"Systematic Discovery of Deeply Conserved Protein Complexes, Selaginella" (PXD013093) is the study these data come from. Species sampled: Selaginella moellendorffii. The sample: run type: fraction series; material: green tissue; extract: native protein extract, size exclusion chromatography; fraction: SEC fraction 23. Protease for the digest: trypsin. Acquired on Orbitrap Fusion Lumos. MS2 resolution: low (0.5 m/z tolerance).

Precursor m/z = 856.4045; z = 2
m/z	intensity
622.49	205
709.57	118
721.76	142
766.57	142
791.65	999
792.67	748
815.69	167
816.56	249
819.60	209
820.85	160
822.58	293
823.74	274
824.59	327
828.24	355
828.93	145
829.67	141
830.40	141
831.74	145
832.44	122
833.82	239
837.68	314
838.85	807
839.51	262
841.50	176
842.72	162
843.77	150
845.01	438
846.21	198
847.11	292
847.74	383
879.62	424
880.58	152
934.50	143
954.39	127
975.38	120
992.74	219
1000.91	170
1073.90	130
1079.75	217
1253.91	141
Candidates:
#1 ANSADSSSIGTVTTGESK (confidence 90%)
Chemical formula: C67H114N20O32; Precursor error: +2.1 ppm; Intensity explained: 22%; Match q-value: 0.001; Source protein: PDZ domain-containing protein (SELMODRAFT_159420, D8SYD1); Residues: 72-89; Species: Selaginella moellendorffii; Neutral mass: 1710.794 Da; Peptide ends: one end was not made by the enzyme; Stretches of unproven order: A1-D5, T11-V12, T13-K18
Peaks accounted for:
622.49: y6
816.56: b9-NH3
822.58: y8
847.74: parent-H2O²⁺
879.62: y9
880.58: y9+i
992.74: y10
1079.75: y11
1253.91: y13